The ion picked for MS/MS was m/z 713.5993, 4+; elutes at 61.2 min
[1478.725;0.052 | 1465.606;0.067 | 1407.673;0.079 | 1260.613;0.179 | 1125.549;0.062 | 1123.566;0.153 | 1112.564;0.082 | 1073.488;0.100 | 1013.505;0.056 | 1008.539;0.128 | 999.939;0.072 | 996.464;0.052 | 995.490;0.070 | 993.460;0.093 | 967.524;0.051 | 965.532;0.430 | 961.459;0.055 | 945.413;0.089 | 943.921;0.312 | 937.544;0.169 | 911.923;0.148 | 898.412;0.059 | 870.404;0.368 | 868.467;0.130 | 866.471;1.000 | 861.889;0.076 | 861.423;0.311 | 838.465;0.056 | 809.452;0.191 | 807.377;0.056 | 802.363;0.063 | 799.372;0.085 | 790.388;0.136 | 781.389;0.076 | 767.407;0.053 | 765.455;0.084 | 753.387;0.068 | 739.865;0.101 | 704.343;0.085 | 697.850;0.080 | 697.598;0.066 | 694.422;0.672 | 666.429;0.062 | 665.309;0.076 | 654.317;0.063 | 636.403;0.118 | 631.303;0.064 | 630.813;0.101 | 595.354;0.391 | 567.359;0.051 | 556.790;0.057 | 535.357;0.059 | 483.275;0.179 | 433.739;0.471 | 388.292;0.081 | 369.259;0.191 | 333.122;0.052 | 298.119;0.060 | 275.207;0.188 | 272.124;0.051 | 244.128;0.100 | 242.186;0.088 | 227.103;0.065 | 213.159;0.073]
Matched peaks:
b2: 213.159
int PE: 227.103
int LK: 242.186
int VD[+57.0215]-CO: 244.128
int VD[+57.0215]: 272.124
y2: 275.207
int C[+57.0215]TA: 333.122
b3: 369.259
y3: 388.292
b7^2: 433.739
b8^2: 483.275
y4: 535.357
b9^2: 556.790
a5: 567.359
b5: 595.354
y10^2: 630.813
y5: 636.403
a6: 666.429
b6: 694.422
precursor-CH4SO^4: 697.598
precursor-CH4SO^4 isotope: 697.850
y11^2: 704.343
y12^2: 739.865
y6: 765.455
y13-H2O^2: 781.389
y13^2: 790.388
y14-NH3^2: 861.889
b7: 866.471
y14^2: 870.404
y15-CH4SO^2: 911.923
a8: 937.544
y15^2: 943.921
y16-CH4SO^2: 961.459
b8: 965.532
y16^2: 993.460
y8: 1008.539
b9: 1112.564
y9: 1123.566
y10: 1260.613
y12: 1478.725
Top hit: LVRPEVD[+57.0215]VM[+15.9949]C[+57.0215]TAFHDNEETFLKK
Confidence in the match: probable, 90%
Other candidates: none found
PTMs: carbamidomethylation on D7, oxidation on M9 and carbamidomethylation on C10
Molecular formula: C124H195N33O40S2
Mass error: +0.0 ppm
Neutral mass: 2850.368 Da
Order not shown by the fragments: L1-V2, P4-E5, N16-E17

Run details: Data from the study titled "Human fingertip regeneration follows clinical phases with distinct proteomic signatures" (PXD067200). The sample analysed here came from Homo sapiens. The sample: material: wound fluid; clinical group: fingertip amputation wound; treatment: silicone finger cap. The peptides result from digestion with trypsin. Instrument of acquisition: Q Exactive HF.